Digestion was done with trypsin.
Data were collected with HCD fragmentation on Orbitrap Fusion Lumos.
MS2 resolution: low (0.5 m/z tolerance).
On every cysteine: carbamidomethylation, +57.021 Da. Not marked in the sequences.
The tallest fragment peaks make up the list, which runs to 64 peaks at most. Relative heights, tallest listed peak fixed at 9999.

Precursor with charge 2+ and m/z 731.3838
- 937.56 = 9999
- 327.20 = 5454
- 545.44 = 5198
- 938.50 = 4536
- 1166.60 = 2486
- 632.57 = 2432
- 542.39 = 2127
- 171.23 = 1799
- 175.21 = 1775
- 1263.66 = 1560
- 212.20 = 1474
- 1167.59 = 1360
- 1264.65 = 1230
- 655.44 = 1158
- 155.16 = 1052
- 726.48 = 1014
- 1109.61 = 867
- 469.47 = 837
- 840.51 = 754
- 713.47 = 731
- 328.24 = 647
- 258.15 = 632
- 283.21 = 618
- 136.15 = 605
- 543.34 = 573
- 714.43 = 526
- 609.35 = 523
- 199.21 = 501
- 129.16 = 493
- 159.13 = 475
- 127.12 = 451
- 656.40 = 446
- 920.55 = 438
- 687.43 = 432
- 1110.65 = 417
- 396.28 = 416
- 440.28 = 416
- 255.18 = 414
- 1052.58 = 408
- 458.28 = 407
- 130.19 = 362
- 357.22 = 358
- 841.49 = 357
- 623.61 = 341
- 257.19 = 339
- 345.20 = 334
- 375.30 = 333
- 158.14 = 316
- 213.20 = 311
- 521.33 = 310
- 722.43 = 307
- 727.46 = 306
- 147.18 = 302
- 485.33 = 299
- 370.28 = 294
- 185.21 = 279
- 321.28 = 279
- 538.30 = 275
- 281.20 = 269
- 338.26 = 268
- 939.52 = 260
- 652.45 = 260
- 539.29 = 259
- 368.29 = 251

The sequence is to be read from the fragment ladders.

The 2+ precursor ion, m/z 731.3838, has neutral mass 1460.753 Da.

The y series goes from the C-terminus, and its starting value is water plus a proton (19.018):
y1 175.21: +156.19 = R
y2 338.26: +163.05 = Y
y3 485.33: +147.07 = F
y4 542.39: +57.06 = G
y5 655.44: +113.05 = L/I
y6 726.48: +71.04 = A
y7 840.51: +114.03 = N
y8 937.56: +97.05 = P
y9 1052.58: +115.02 = D
y10 1109.61: +57.03 = G
y11 1166.60: +56.99 = G
y12 1263.66: +97.06 = P
How far from the last y ion to MH+? 198.10 = a gap consistent with P + T, or V + V

Putting the steps together: [gap 198.10]PGGDPNALGFYR. This is not a full sequence. Read L as L or I.

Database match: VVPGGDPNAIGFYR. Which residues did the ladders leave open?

198.10 Da is VV, whose residues add up to 198.137.
The peptide's calculated mass is 1460.741 Da.

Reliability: confident
What each peak is: 175.21 y1; 338.26 y2; 485.33 y3; 542.39 y4; 655.44 y5; 726.48 y6; 840.51 y7; 937.56 y8; 469.47 y8^2; 1052.58 y9; 1109.61 y10; 1166.60 y11; 1263.66 y12; 632.57 y12^2; 199.21 b2; 158.14 y1-NH3; 321.28 y2-NH3; 171.23 a2; 722.43 prec-H2O^2; 136.15 Y immonium; 543.34 y4 13C; 656.40 y5 13C; 727.46 y6 13C; 841.49 y7 13C; 938.50 y8 13C; 1110.65 y10 13C; 1167.59 y11 13C; 1264.65 y12 13C